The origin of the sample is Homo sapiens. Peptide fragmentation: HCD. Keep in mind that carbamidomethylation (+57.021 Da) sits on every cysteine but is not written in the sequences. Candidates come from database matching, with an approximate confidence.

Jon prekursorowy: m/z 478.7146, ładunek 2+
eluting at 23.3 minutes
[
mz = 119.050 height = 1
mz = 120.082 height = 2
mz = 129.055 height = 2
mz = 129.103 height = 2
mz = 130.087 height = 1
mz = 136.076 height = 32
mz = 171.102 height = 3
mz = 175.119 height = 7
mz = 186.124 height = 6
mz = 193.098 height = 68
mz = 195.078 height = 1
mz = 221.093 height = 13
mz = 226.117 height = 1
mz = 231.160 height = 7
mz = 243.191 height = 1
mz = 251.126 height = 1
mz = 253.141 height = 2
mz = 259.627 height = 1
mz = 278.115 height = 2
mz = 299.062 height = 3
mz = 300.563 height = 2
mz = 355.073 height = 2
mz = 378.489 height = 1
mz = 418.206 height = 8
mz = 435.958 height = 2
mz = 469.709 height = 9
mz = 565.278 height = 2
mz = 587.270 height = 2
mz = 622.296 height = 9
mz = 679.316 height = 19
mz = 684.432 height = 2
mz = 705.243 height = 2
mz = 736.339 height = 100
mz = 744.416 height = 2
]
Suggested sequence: GYGGGFNER
Certainty: firm
Modified residues: none; Intensity explained: 85%; Source protein: Zinc finger Ran-binding domain-containing protein 2 (ZRANB2, O95218); Protein positions: 101-109; Measured neutral mass: 955.415 Da
Labelled peaks:
[
mz = 119.050 height = 1 annotation = ?
mz = 120.082 height = 2 annotation = imm(F)
mz = 129.055 height = 2 annotation = ?
mz = 129.103 height = 2 annotation = ?
mz = 130.087 height = 1 annotation = ?
mz = 136.076 height = 32 annotation = imm(Y)
mz = 171.102 height = 3 annotation = ?
mz = 175.119 height = 7 annotation = y1
mz = 186.124 height = 6 annotation = ?
mz = 193.098 height = 68 annotation = a2
mz = 195.078 height = 1 annotation = ?
mz = 221.093 height = 13 annotation = b2
mz = 226.117 height = 1 annotation = ?
mz = 231.160 height = 7 annotation = ?
mz = 243.191 height = 1 annotation = ?
mz = 251.126 height = 1 annotation = ?
mz = 253.141 height = 2 annotation = ?
mz = 259.627 height = 1 annotation = ?
mz = 278.115 height = 2 annotation = b3
mz = 299.062 height = 3 annotation = ?
mz = 300.563 height = 2 annotation = ?
mz = 355.073 height = 2 annotation = ?
mz = 378.489 height = 1 annotation = ?
mz = 418.206 height = 8 annotation = y3
mz = 435.958 height = 2 annotation = ?
mz = 469.709 height = 9 annotation = p-H2O(2+)
mz = 565.278 height = 2 annotation = y4
mz = 587.270 height = 2 annotation = ?
mz = 622.296 height = 9 annotation = y5
mz = 679.316 height = 19 annotation = y6
mz = 684.432 height = 2 annotation = ?
mz = 705.243 height = 2 annotation = ?
mz = 736.339 height = 100 annotation = y7
mz = 744.416 height = 2 annotation = ?
]